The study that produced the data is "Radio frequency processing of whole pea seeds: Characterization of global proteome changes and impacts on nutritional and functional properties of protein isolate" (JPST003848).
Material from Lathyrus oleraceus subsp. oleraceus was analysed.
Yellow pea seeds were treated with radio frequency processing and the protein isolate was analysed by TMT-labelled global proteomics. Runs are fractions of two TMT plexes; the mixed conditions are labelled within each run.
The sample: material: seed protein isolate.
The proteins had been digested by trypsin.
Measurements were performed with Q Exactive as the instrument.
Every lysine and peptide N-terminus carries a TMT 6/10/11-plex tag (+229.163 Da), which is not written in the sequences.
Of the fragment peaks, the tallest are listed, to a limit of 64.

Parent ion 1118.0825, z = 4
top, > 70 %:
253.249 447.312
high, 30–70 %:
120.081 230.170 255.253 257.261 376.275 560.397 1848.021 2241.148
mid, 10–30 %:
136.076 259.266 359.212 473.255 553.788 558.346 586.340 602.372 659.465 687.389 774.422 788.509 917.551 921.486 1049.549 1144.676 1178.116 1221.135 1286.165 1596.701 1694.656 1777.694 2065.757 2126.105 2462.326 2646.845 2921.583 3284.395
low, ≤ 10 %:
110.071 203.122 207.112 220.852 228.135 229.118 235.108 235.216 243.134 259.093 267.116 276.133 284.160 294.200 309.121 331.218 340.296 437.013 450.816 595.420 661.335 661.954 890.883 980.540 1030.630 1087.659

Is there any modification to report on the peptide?
No reportable modification.

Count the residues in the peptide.
34 residues long.

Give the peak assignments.
| m/z | ion |
|---|---|
| 376.275 | y1 +K |
| 447.312 | y2 +A |
| 560.397 | y3 +I |
| 659.465 | y4 +V |
| 788.509 | y5 +E |
| 917.551 | y6 +E |
| 1030.630 | y7 +I |
| 1087.659 | y8 +G |
| 1144.676 | y9 +G |
| 359.212 | b1 +E |
| 473.255 | b2 +N |
| 586.340 | b3 +I |
| 687.389 | b4 +T |
| 774.422 | b5 +S |
| 921.486 | b6 +F |
| 1049.549 | b7 +Q |
| 1848.021 | b13 |
| 2126.105 | b15 +YD |
| 2241.148 | b16 +D |
| 1221.135 | b18 2+ +LS |
| 331.218 | a1 |
| 558.346 | a3 |
| 207.112 | internal SF-CO |
| 228.135 | internal NI |
| 229.118 | internal LD |
| 235.108 | internal SF |
| 243.134 | internal IE |
| 259.093 | internal EE |
| 276.133 | internal FQ |
| 120.081 | imm F |
| 136.076 | imm Y |
| 230.170 | intact tag |

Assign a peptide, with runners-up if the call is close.
ENITSFQGVLDGKYDDLSEQSFYMVGGIEEVIAK
Estimated probability: 99%
Other possibilities: -

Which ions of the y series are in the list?
y1, y2, y3, y4, y5, y6, y7, y8 and y9.